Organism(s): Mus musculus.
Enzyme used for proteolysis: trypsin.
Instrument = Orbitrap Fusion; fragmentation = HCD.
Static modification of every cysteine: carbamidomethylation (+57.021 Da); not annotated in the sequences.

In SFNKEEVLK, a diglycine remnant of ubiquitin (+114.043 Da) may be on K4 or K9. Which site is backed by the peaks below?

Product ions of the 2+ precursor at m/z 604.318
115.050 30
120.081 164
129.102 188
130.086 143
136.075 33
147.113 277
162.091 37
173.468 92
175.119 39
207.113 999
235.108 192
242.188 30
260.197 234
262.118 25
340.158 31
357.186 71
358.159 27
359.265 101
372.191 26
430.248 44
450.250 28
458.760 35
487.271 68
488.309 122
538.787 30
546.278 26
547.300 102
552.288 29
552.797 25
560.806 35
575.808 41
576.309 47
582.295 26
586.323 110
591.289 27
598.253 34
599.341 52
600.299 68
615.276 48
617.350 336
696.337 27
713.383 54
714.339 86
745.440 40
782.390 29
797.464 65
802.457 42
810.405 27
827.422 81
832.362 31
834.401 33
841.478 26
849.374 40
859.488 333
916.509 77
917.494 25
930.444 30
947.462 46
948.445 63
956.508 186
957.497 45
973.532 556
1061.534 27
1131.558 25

The site is K4: SFNK(+114.04)EEVLK. The observation of y1 at 147.113, y2 at 260.197 and y5 at 617.350 is consistent with K4 and inconsistent with K9.

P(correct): 99%
Fragment matches: 147.113 is y1, 260.197 is y2, 359.265 is y3, 488.309 is y4, 617.350 is y5, 859.488 is y6, 430.248 is y6++, 973.532 is y7, 487.271 is y7++, 560.806 is y8++, 235.108 is b2, 591.289 is b4, 849.374 is b6, 948.445 is b7, 1061.534 is b8, 129.102 is y1-H2O, 130.086 is y1-NH3, 242.188 is y2-H2O, 599.341 is y5-H2O, 841.478 is y6-H2O, 956.508 is y7-NH3, 552.288 is y8-NH3++, 207.113 is a2, 262.118 is internal FN, 357.186 is internal NK(+114.04), 358.159 is internal EEV, 600.299 is internal K(+114.04)EEV, 615.276 is internal NK(+114.04)EE, 120.081 is F immonium